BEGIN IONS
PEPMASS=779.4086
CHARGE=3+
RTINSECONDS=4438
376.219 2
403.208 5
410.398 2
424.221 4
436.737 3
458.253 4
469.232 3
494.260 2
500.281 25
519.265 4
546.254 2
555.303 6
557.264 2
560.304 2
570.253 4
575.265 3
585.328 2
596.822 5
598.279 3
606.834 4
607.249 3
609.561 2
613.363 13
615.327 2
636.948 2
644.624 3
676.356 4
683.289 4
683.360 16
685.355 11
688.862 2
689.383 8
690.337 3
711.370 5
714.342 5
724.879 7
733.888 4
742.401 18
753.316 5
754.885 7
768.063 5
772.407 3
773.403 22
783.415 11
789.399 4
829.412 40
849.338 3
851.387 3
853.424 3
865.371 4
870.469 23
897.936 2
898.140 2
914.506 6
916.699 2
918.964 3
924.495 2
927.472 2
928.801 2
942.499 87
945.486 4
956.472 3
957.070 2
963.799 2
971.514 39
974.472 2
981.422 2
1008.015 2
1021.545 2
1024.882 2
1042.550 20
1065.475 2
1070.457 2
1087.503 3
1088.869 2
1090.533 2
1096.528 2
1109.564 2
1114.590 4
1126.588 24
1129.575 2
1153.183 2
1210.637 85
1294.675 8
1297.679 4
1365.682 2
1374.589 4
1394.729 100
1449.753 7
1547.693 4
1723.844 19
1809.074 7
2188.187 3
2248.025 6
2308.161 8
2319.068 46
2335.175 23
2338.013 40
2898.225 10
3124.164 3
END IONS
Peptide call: SRQELASGLPSPAATQELPVER
Reliability: 0.99
Not ruled out: none
Modifications: none
Molecular formula: C99H166N30O35
Calculated mass: 2335.2132 Da
Precursor mass error: -3.9 ppm
Share of listed intensity explained: 65%
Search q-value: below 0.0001
Protein: Transforming acidic coiled-coil-containing protein 2 (TACC2, O95359)
Protein positions: 1552-1573
Neutral mass: 2335.204 Da
Residues whose order the peaks leave open: S1-A6, P12-A13, P19-R22
Annotated peaks: 500.281 is y4; 613.363 is y5; 742.401 is y6; 870.469 is y7; 971.514 is y8; 1042.550 is y9; 1210.637 is y11; 1297.679 is y12; 1394.729 is y13; 685.355 is b6; 772.407 is b7; 829.412 is b8; 942.499 is b9; 1126.588 is b11; 1294.675 is b13; 683.360 is b14++; 733.888 is b15++; 1723.844 is b17; 918.964 is b18++; 596.822 is y11-H2O++; 688.862 is y13-H2O++; 924.495 is b9-H2O; 1021.545 is b10-H2O; 1109.564 is b11-NH3; 1449.753 is b15-NH3; 724.879 is b15-H2O++; 789.399 is b16-NH3++; 853.424 is b17-H2O++; 1008.015 is b20-H2O++; 914.506 is a9; 773.403 is precursor-H2O+++; 424.221 is internal PSPAA; 598.279 is internal PAATQE

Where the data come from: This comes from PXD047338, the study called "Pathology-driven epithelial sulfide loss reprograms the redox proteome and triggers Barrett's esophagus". Source organism: Homo sapiens. Recorded for this sample: material: esophageal biopsy. Digestion enzyme: trypsin. MS instrument: timsTOF Pro 2.